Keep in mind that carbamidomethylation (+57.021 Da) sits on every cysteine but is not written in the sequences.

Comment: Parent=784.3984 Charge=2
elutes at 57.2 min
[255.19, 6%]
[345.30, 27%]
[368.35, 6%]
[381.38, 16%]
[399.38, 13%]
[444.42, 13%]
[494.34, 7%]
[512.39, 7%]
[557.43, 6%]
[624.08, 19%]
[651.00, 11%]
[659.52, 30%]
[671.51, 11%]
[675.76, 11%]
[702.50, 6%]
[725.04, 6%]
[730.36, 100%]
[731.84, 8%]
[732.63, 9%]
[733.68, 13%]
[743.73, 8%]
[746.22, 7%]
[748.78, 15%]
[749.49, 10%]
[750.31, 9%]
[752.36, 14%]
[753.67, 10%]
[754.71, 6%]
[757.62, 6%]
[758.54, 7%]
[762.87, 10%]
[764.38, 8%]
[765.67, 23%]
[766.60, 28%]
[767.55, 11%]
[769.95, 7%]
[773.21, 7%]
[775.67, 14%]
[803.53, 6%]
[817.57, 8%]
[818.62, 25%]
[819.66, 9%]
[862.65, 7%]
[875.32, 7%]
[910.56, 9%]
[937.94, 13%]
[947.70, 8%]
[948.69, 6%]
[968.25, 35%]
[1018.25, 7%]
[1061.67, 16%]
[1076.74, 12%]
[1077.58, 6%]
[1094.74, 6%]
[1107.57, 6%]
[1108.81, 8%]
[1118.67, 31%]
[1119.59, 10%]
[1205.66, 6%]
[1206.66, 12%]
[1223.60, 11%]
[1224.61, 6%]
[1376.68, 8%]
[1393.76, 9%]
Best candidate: SYAQGNEFNLVAVR
Est. probability: 99%
PTMs: none; Molecular formula: C69H106N20O22; Theoretical neutral mass: 1566.7791 Da; Matched intensity: 35%; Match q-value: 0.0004; Protein: Protocadherin Fat 2 (Fat2, Q5F226); Position in protein: 305-318; Organism: Mus musculus; Neutral mass: 1566.782 Da
Peak identities:
- 345.30: y3
- 444.42: y4
- 557.43: y5
- 671.51: y6
- 818.62: y7
- 947.70: y8
- 1061.67: y9
- 1118.67: y10
- 624.08: y11++
- 659.52: y12++
- 1223.60: b11
- 1393.76: b13
- 1107.57: b10-NH3
- 1205.66: b11-H2O
- 1206.66: b11-NH3
- 1376.68: b13-NH3
- 775.67: prec-H2O++
- 819.66: y7 iso1
- 948.69: y8 iso1
- 1119.59: y10 iso1
- 1224.61: b11 iso1

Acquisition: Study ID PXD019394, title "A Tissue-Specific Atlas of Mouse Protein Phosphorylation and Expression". The sample was taken from Mus musculus. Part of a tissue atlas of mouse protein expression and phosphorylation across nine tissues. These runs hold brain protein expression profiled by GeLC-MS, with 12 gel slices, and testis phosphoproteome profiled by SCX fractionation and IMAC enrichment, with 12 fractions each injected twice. Tissue protein extracts separated by SDS-PAGE (65 µg), gel slices digested in-gel with trypsin; phosphopeptides enriched by SCX fractionation and IMAC; LC-MS/MS on LTQ-Velos-Orbitrap. The sample: run type: fraction series; material: brain; extract: whole proteome, in-gel tryptic digest; fraction: 1. Digestion of the proteins employed trypsin. Ions fragmented via CID. Fragment masses are of low resolution, good to about 0.5 m/z.